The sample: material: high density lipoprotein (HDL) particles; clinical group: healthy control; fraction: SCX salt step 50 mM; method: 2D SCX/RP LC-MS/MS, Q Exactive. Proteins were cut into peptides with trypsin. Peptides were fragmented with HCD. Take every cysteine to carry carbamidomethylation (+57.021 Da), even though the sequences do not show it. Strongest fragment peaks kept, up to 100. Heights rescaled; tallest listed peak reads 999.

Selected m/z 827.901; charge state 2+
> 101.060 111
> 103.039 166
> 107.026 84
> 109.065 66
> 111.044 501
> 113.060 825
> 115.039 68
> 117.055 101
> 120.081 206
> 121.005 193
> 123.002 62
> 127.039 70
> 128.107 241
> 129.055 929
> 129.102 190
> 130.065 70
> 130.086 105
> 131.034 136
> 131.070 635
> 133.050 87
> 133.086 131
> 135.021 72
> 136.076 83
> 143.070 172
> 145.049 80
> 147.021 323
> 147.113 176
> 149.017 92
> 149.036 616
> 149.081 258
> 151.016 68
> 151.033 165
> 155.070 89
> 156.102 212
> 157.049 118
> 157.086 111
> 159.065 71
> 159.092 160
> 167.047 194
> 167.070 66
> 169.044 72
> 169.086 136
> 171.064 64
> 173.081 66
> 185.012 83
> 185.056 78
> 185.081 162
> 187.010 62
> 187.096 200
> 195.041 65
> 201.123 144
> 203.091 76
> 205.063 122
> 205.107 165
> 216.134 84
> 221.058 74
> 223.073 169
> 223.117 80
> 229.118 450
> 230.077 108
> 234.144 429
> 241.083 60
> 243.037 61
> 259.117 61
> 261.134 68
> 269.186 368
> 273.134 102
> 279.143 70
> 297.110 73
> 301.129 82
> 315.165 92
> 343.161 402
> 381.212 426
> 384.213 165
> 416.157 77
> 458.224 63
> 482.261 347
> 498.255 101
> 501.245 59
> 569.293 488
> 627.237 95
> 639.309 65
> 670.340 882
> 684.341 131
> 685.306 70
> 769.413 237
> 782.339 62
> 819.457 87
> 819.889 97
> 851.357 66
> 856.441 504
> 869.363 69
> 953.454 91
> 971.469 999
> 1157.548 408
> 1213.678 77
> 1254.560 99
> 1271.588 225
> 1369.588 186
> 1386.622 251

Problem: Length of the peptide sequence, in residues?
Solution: Its length is 14 residues.

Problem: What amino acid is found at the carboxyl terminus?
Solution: Lysine, written K.

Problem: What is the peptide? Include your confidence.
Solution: [Acetyl]-LLDNWDSVTSTFSK
Certainty: very strong, 99%
Competing matches: -

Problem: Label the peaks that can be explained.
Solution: y9 = 971.47, y6 = 670.34, y8 = 856.44, y5 = 569.29, internal-LD = 229.12, y2 = 234.14, y3 = 381.21, y10 = 1157.55, internal-LDN = 343.16, b2 = 269.19, y4 = 482.26, y12 = 1386.62, a1 = 128.11, y7 = 769.41, y11 = 1271.59, b1 = 156.10, Imm-F = 120.08, y1-H2O = 129.10, y12-NH3 = 1369.59, y1 = 147.11, b3 = 384.21, Imm-W = 159.09, internal-VT = 201.12, b5 = 684.34, internal-DN = 230.08, y1-NH3 = 130.09, internal-NW-CO = 273.13, b4 = 498.26, y11-NH3 = 1254.56, y9-H2O = 953.45, y2-H2O = 216.13, internal-NW = 301.13, internal-DNW = 416.16, b7-NH3 = 869.36, b6-NH3 = 782.34